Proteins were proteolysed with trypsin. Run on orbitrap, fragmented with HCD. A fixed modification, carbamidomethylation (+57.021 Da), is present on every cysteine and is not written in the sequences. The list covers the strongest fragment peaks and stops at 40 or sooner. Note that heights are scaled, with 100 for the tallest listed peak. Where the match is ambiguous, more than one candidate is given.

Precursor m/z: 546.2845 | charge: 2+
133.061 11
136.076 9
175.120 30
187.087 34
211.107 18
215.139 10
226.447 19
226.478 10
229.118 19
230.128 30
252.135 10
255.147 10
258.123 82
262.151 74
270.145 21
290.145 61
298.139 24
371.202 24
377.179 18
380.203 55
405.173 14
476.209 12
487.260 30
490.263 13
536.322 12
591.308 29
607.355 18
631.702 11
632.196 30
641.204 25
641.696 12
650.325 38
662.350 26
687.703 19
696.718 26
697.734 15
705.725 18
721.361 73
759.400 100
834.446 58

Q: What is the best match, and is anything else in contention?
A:
* AWIAYGASPR [near certain, 99%]

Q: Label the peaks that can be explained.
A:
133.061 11 none
136.076 9 immonium Y
175.120 30 y1
187.087 34 none
211.107 18 none
215.139 10 none
226.447 19 none
226.478 10 none
229.118 19 none
230.128 30 a2
252.135 10 none
255.147 10 y2-17
258.123 82 b2
262.151 74 none
270.145 21 none
290.145 61 none
298.139 24 none
371.202 24 none
377.179 18 none
380.203 55 none
405.173 14 none
476.209 12 none
487.260 30 y5
490.263 13 none
536.322 12 none
591.308 29 none
607.355 18 none
631.702 11 none
632.196 30 none
641.204 25 none
641.696 12 none
650.325 38 y6
662.350 26 none
687.703 19 none
696.718 26 none
697.734 15 none
705.725 18 none
721.361 73 y7
759.400 100 none
834.446 58 y8

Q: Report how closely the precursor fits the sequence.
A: The theoretical m/z is 546.2853, which gives an error of -1.4 ppm.

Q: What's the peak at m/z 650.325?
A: m/z 650.325 is labelled y6, which refers to the last 6 residues (YGASPR), charge 1+.

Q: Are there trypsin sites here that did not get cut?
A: No, none.